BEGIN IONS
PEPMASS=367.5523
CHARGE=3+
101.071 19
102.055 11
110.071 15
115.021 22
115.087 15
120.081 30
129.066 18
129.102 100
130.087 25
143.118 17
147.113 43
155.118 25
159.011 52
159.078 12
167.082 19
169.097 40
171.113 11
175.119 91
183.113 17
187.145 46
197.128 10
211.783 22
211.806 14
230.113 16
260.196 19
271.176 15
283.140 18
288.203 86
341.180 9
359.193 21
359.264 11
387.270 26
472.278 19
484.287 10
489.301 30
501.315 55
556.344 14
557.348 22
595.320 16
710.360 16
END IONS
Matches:
1. KTELQNVIR, 99%
Mods: none | Elemental formula: C47H85N15O15 | Precursor mass error: +0.1 ppm | Cleavages seen: 6 of 8 | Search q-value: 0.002 | Organism: Bacillus subtilis | Measured neutral mass: 1099.635 Da
Labelled peaks:
- Q immonium, 101.071
- E immonium, 102.055
- y1, 175.119
- y2-NH3, 271.176
- y2, 288.203
- b3-H2O, 341.180
- b3, 359.193
- y3, 387.270
- b4, 472.278
- y4-NH3, 484.287
- y4, 501.315

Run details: Taxon: Bacillus subtilis subsp. subtilis str. 168. Recorded for this sample: strain: 168. Cleavage enzyme: trypsin. Measured on Q Exactive.